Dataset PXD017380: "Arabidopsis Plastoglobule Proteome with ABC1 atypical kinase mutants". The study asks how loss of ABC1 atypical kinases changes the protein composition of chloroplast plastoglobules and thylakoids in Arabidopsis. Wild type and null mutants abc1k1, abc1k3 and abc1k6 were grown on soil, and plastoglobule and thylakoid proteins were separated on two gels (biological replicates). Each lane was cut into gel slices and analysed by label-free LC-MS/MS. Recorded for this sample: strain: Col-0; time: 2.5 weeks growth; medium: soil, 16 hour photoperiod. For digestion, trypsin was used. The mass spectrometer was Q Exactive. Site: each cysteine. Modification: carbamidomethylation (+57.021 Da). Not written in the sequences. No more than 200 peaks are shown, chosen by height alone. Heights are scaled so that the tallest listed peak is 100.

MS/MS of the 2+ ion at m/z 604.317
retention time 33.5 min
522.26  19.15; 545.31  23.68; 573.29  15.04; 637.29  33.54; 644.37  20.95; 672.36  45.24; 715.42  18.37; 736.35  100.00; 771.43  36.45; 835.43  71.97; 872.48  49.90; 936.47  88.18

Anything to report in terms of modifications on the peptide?
Yes, it has oxidation on M9.

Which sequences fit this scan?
{"SALTVVDDM(ox)IK": "99%"}

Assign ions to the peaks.
y4 = 522.26, y5 = 637.29, y6 = 736.35, y7 = 835.43, y8 = 936.47, y5-CH4SO = 573.29, y6-CH4SO = 672.36, y7-CH4SO = 771.43, y8-CH4SO = 872.48

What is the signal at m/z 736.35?
At m/z 736.35 the ion is y6, which denotes the last 6 residues (VDDMIK), charge 1+.